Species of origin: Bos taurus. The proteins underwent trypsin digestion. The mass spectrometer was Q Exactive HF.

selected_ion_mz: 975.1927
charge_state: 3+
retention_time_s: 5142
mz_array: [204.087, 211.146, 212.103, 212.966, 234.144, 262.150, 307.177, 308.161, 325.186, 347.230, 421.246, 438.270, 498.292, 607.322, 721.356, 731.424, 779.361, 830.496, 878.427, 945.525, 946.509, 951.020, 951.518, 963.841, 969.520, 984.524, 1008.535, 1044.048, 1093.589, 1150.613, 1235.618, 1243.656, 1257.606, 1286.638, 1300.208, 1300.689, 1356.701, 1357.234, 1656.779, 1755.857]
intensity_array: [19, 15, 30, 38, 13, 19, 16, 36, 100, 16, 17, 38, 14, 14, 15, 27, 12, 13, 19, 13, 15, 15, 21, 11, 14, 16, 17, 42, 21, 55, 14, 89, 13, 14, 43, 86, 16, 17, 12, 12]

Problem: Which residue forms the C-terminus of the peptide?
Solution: Lysine, written K.

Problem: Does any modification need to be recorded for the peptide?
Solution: No modification to report.

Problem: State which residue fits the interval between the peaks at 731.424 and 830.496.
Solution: The gap comes to 99.072. The residue that fits is valine (V), residue mass 99.068.

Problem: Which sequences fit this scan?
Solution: NPILWNVADVVIRFPEDDVPSTVLSK
Confidence in the match: 0.99
Could also be: none found

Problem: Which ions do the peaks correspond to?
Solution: 325.19 is b3; 1243.66 is y22 2+; 1150.61 is y21 2+; 1300.21 is y23 2+; 1044.05 is y19 2+; 438.27 is b4; 308.16 is b3-NH3; 212.10 is b2; 731.42 is y7; 1093.59 is y20 2+; 951.52 is y17 2+ 13C; 421.25 is b4-NH3; 1008.54 is y18 2+; 347.23 is y3; 307.18 is b3-H2O; 211.15 is internal PI; 951.02 is y17 2+; 721.36 is b6-NH3; 498.29 is internal PSTVL; 607.32 is b5-NH3; 1286.64 is y12; 969.52 is p-NH3 3+; 945.53 is y9; 234.14 is y2; 830.50 is y8

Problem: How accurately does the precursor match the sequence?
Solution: Since the calculated m/z is 975.1903, the error works out to +2.4 ppm.

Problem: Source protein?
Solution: Dolichyl-diphosphooligosaccharide--protein glycosyltransferase subunit 2 (RPN2, Q3SZI6), residues 492 to 517.